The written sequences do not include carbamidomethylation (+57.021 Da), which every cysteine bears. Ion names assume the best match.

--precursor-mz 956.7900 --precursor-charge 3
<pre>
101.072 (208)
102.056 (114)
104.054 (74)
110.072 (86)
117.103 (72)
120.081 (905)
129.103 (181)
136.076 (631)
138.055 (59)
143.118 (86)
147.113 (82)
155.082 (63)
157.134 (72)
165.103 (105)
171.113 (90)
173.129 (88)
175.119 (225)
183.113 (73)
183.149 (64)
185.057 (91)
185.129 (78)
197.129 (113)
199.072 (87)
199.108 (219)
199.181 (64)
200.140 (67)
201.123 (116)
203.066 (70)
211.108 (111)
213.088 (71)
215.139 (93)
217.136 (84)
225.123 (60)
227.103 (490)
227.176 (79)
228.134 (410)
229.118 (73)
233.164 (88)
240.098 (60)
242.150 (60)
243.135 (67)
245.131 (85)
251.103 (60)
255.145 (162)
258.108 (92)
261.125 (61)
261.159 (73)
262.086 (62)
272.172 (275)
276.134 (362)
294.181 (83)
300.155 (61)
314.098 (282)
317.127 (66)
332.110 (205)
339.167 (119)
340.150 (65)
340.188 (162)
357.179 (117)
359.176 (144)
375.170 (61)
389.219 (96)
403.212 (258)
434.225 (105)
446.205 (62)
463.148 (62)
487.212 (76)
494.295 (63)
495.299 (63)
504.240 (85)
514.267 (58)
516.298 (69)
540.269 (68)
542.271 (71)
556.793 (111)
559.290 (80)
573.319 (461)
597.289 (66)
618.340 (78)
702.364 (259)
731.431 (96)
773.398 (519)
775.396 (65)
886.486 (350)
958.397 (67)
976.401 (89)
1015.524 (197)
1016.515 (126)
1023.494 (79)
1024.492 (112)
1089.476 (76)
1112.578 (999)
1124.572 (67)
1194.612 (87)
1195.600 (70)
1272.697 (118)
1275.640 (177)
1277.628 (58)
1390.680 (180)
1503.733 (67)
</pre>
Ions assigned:
175.119,y1
272.172,y2
403.212,y3
516.298,y4
573.319,y5
702.364,y6
773.398,y7
886.486,y8
1015.524,y9
1112.578,y10
556.793,y10 2+
1275.640,y11
1390.680,y12
203.066,b2
332.110,b3
463.148,b4
976.401,b9
255.145,y2-NH3
185.057,b2-H2O
314.098,b3-H2O
958.397,b9-H2O
143.118,internal GI-CO
157.134,internal IA-CO
171.113,internal GI
173.129,internal SL-CO
183.113,internal SL-H2O
185.129,internal IA
199.108,internal PE-CO
199.181,internal LL-CO
201.123,internal SL
215.139,internal EI-CO
217.136,internal IM-CO
225.123,internal EI-H2O
227.103,internal PE
227.176,internal LL
229.118,internal ID
233.164,internal LF-CO
240.098,internal AEG-H2O
242.150,internal QI
243.135,internal EI
245.131,internal IM
258.108,internal AEG
261.125,internal YP
261.159,internal LF
276.134,internal FQ
300.155,internal EGI
317.127,internal MGQ
340.188,internal PEI
357.179,internal QID
389.219,internal LFQ
540.269,internal PEIAE
597.289,internal PEIAEG
101.072,imm(Q)
102.056,imm(E)
104.054,imm(M)
120.081,imm(F)
136.076,imm(Y)
Candidate: DSEMGQQSLLFQIDYPEIAEGIMPR as its M+1 isotope (0.85) / DSEMGQQSLLFQ[Deamidated]IDYPEIAEGIMPR (0.05)
A deamidated peptide is hard to tell from a heavier isotope of the unmodified one.
Chemical formula: C125H195N31O42S2 | Calculated mass: 2866.3517 Da | Share of listed intensity explained: 73% | Protein: Splicing factor 3A subunit 2 (SF3A2, Q15428) | Position in protein: 124-148 | Protein's organism: Homo sapiens

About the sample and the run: The biological material was derived from Homo sapiens. The study maps proteome changes in primary human peripheral blood mononuclear cells upon inflammatory stimulation and subsequent dexamethasone treatment. This dataset holds the nuclear protein fraction of untreated control cells from three donors, each split into four fractions and measured twice. The sample: material: peripheral blood mononuclear cells; treatment: untreated control; extract: nuclear proteins; method: Q Exactive LC-MS/MS. The sample was digested using trypsin. Fragmentation was carried out by HCD.